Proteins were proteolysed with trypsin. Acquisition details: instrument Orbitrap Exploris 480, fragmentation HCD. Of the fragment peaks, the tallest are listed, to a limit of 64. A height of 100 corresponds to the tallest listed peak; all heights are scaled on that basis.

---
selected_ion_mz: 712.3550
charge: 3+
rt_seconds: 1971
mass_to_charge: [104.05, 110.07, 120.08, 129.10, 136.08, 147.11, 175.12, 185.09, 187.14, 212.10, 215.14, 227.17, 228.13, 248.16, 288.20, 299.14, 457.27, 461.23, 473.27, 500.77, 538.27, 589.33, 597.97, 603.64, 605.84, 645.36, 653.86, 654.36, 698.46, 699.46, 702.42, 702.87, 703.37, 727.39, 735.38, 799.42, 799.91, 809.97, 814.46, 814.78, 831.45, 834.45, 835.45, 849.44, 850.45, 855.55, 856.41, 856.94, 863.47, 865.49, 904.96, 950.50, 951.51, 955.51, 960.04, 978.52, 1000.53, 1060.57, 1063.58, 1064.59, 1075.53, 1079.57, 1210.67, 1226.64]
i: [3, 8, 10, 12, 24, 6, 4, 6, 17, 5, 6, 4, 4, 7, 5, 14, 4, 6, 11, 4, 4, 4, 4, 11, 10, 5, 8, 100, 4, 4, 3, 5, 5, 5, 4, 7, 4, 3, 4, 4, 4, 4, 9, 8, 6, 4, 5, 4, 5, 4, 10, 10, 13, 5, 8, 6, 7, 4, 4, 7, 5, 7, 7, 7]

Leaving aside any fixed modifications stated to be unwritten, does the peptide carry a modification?
No modifications to list.

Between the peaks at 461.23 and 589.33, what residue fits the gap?
Subtraction gives 128.10, which matches the residue mass of lysine (K) (128.09).

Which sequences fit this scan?
YYPNGGGSIFTFEIKGGAEK (0.99)

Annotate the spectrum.
Imm-F at 120.08, y1-H2O at 129.10, Imm-Y at 136.08, y1 at 147.11, a2 at 299.14, y5 at 461.23, y6 at 589.33, y18^3 at 603.64, y7 at 702.42, y16^2 at 799.42, y8 at 831.45, y18^2 at 904.96, y9 at 978.52, y10 at 1079.57, y11 at 1226.64